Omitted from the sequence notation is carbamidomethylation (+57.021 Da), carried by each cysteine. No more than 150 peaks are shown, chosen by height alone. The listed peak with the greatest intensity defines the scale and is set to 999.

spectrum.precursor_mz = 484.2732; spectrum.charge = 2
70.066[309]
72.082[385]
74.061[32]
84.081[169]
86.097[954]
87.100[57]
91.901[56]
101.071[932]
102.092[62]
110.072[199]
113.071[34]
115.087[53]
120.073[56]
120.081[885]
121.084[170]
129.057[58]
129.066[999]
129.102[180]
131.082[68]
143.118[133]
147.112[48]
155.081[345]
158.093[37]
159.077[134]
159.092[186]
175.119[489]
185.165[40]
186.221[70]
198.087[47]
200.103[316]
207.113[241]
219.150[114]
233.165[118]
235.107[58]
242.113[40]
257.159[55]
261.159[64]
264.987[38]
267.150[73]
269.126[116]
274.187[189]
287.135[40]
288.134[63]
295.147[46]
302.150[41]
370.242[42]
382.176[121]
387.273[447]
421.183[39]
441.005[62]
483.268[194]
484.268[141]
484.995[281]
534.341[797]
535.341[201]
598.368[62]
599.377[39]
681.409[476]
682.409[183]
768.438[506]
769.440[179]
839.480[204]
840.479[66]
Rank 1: GAASFFIVR [0.99]
Mods: none
Elemental formula: C46H70N12O11
Monoisotopic mass: 966.5287 Da
Precursor error: +3.2 ppm
Matched intensity: 75%
Observed mass: 966.532 Da
Residues the ladder does not order: G1-A2
Peak annotations:
175.12,y1
274.19,y2
387.27,y3
534.34,y4
681.41,y5
768.44,y6
839.48,y7
129.07,b2
200.10,b3
287.14,b4
158.09,y1-NH3
257.16,y2-NH3
370.24,y3-NH3
269.13,b4-H2O
101.07,a2
131.08,internal-AS-CO
159.08,internal-AS
207.11,internal-SF-CO
233.17,internal-FI-CO
235.11,internal-SF
261.16,internal-FI
267.15,internal-FF-CO
295.15,internal-FF
382.18,internal-SFF
72.08,V immonium
86.10,L/I immonium
120.08,F immonium
87.10,L/I immonium iso1
121.08,F immonium iso1
535.34,y4 iso1
682.41,y5 iso1
769.44,y6 iso1
840.48,y7 iso1

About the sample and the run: Protein digestion was performed with trypsin. Data were collected with HCD fragmentation on Q Exactive HF.